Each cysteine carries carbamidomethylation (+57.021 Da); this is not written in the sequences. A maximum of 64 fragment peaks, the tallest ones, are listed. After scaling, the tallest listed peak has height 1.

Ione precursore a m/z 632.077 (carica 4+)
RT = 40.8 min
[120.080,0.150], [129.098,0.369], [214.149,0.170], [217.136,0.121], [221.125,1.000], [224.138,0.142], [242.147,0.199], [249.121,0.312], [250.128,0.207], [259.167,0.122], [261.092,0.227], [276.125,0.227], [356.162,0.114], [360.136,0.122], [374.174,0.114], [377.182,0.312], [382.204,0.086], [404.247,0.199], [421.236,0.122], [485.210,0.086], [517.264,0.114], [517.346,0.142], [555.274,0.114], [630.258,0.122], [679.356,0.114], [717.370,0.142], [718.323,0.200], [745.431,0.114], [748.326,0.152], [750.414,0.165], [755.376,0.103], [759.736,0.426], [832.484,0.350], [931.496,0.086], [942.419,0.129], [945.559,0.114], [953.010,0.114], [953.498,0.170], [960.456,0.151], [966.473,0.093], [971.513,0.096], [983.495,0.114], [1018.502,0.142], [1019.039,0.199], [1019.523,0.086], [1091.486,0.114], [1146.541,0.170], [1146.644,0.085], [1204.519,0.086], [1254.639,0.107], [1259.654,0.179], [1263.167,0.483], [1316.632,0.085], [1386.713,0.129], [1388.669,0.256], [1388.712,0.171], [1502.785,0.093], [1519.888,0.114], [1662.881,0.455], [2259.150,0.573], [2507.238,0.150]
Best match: TFQLMELYGREPDLSLDIKEK (confident)
Theoretical neutral mass: 2524.2883 Da; Explained intensity: 45%; Backbone bonds with an ion: 11 of 20; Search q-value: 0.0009; From protein: Major urinary protein 3 (Mup3, P04939); Location: 135-155; Species: Mus musculus; Residues whose order the peaks leave open: T1-F2, E6-L7, G9-D13, L16-D17, K19-K21
Ion assignments: y3 = 404.247 | y4++ = 259.167 | y6 = 745.431 | y7 = 832.484 | y8 = 945.559 | y13++ = 750.414 | y14 = 1662.881 | y16++ = 953.010 | y17++ = 1018.502 | y17+++ = 679.356 | y19+++ = 759.736 | b2 = 249.121 | b3 = 377.182 | y19-H2O = 2259.150 | a2 = 221.125 | int. ME = 261.092 | int. LME-H2O = 356.162 | int. LME = 374.174 | immonium F = 120.080

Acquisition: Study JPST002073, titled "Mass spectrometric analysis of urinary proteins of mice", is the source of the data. The sample under study is from Mus musculus. The enzyme used for digestion was trypsin. Acquisition was done on TripleTOF 5600.